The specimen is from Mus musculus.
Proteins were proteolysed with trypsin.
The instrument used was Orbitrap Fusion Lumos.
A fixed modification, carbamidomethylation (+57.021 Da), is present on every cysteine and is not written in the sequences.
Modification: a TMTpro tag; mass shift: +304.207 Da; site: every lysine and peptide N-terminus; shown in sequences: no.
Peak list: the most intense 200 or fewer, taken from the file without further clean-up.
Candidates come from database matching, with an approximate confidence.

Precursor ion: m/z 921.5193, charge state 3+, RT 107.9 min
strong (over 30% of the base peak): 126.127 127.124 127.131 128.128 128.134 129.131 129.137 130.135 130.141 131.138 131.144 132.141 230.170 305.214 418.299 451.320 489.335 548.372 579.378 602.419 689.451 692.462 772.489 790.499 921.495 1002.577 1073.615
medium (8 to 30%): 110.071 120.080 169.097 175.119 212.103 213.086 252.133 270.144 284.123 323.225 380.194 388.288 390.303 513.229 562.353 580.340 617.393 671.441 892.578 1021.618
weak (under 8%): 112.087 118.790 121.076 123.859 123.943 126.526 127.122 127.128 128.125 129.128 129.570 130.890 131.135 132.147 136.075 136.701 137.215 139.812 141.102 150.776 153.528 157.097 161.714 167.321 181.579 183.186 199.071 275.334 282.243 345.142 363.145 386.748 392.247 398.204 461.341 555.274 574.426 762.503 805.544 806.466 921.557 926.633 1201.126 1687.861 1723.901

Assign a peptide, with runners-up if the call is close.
{"LAISTPDAPATQDGVESLLQK": "confident"}

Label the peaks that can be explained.
126.127 -> reporter ion | 127.122 -> reporter ion | 127.124 -> reporter ion | 127.128 -> reporter ion | 127.131 -> reporter ion | 128.125 -> reporter ion | 128.128 -> reporter ion | 128.134 -> reporter ion | 129.128 -> reporter ion | 129.131 -> reporter ion | 129.137 -> reporter ion | 130.135 -> reporter ion | 130.141 -> reporter ion | 131.135 -> reporter ion | 131.138 -> reporter ion | 131.144 -> reporter ion | 132.141 -> reporter ion | 132.147 -> reporter ion | 141.102 -> int. AP-CO | 157.097 -> int. GV | 169.097 -> int. AP | 213.086 -> int. PD | 252.133 -> int. PAT-H2O | 270.144 -> int. PAT | 284.123 -> int. PDA | 305.214 -> whole tag | 345.142 -> int. TQD | 390.303 -> a1 | 398.204 -> int. PATQ | 418.299 -> b1 | 451.320 -> y1 | 461.341 -> a2 | 489.335 -> b2 | 513.229 -> int. PATQD | 562.353 -> y2-NH3 | 574.426 -> a3 | 579.378 -> y2 | 602.419 -> b3 | 671.441 -> b4-H2O | 689.451 -> b4 | 692.462 -> y3 | 762.503 -> a5 | 772.489 -> b5-H2O | 790.499 -> b5 | 805.544 -> y4 | 892.578 -> y5 | 1002.577 -> b7 | 1021.618 -> y6 | 1073.615 -> b8

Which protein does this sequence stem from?
N(6)-adenosine-methyltransferase catalytic subunit METTL3 (Mettl3, Q8C3P7), residues 102 to 122.

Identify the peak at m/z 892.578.
You are looking at y5 at m/z 892.578, which corresponds to the last 5 residues (SLLQK), charge 1+.

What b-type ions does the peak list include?
b1, b2, b3, b4, b5, b7 and b8.

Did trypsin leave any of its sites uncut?
There are none.